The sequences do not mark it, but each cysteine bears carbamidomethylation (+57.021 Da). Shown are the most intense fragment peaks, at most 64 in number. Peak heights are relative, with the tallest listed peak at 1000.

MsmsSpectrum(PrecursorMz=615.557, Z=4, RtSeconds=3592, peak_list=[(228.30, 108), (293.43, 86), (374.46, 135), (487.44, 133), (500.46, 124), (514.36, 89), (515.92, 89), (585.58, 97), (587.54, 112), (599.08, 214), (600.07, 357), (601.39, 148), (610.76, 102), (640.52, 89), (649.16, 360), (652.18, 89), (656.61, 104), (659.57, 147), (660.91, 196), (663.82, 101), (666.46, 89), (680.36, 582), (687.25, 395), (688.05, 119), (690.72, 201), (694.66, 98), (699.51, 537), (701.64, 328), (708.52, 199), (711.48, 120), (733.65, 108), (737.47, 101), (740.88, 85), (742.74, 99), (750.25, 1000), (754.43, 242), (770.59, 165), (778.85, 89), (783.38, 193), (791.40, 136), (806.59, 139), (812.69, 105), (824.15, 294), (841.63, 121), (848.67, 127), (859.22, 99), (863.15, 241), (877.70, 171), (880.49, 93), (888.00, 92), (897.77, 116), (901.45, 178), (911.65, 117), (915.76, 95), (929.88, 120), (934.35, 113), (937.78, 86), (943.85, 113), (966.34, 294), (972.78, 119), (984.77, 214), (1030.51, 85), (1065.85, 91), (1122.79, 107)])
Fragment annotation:
  711.48 y5
  806.59 y13++
  877.70 y15++
  934.35 y16++
  984.77 y17++
  701.64 b13-H2O++
  585.58 y15+++ or y9++
  742.74 y12++ or b19+++
Possible sequences:
* AQYETIAAKNISEAEEWYKSK - 0.99
Mods: none | Elemental formula: C110H167N27O37 | Theoretical neutral mass: 2458.2016 Da | Backbone bonds with an ion: 5 of 20 | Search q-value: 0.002 | Order taken from the database: A1-E4, K9-E16, W17-K21

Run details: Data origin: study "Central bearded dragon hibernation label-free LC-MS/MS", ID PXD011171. Sample: Pogona vitticeps. Tissue homogenized in RIPA buffer with protease inhibitors, trypsin digestion, nanoLC C18 60 min gradient, Orbitrap Fusion Lumos positive DDA, HCD with ion-trap MS2, label-free quantification, Mascot search. The peptides come from proteins digested with trypsin. Spectrometer: Orbitrap Fusion Lumos. MS2 resolution: low (0.5 m/z tolerance).